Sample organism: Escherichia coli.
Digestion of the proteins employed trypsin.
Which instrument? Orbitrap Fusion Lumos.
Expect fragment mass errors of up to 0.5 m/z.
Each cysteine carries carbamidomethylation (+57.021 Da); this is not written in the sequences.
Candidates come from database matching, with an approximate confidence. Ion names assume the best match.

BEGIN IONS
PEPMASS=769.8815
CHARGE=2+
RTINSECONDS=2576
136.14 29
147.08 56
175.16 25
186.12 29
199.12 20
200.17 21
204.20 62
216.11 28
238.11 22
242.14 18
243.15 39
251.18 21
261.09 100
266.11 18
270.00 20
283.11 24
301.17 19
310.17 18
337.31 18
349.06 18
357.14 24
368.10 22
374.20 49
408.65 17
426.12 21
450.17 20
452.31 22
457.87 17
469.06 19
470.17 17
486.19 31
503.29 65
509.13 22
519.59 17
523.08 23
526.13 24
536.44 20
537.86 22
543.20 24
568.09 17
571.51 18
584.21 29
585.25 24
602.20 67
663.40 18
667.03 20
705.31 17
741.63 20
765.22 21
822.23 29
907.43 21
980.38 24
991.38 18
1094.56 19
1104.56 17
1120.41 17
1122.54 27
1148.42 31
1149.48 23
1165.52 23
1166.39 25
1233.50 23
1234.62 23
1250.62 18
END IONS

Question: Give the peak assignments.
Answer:
147.08  y1
204.20  y2
261.09  y3
374.20  y4
200.17  b1
503.29  b4
602.20  b5
765.22  b6
822.23  b7
186.12  y2-H2O
243.15  y3-H2O
1234.62  y12-H2O
270.00  b2-NH3
486.19  b4-NH3
584.21  b5-H2O
1148.42  b10-NH3
1250.62  a11
357.14  b3-NH3 or y4-NH3
1165.52  y11 or b10
136.14  imm Y
1149.48  b10-NH3 M+1

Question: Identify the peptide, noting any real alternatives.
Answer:
1) (carb)-RSSEVYGQTNIGGK (0.85)

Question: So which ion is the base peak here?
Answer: Identity of m/z 261.09: y3 - the last 3 residues (GGK), charge 1+.

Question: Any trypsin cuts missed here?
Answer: The number of missed sites is 1: after R1.